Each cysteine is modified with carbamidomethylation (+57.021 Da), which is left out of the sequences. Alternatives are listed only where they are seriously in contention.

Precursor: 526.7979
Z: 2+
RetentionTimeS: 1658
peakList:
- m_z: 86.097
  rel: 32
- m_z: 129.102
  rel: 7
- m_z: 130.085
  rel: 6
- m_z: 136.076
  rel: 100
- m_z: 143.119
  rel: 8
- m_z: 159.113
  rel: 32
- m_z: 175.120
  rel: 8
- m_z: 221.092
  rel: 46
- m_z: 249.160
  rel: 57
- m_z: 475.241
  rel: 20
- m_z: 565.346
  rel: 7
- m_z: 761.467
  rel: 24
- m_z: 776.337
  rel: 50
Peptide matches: {"YGAPVYVRK": "fairly confident"}
PTMs: none | Chemical formula: C50H77N13O12 | Calculated mass: 1051.5815 Da | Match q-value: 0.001 | Precursor neutral mass: 1051.581 Da | Stretches of unproven order: Y1-G2, P4-V5, Y6-K9
Peaks accounted for:
565.346,y4
761.467,y6
221.092,b2
129.102,y1-H2O
130.085,y1-NH3
136.076,imm Y

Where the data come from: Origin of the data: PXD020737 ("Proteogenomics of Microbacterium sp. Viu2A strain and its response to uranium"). Sample species: Microbacterium sp. Sample conditions: strain: Viu2A. Protease: trypsin. What were the spectra measured on? Q Exactive HF.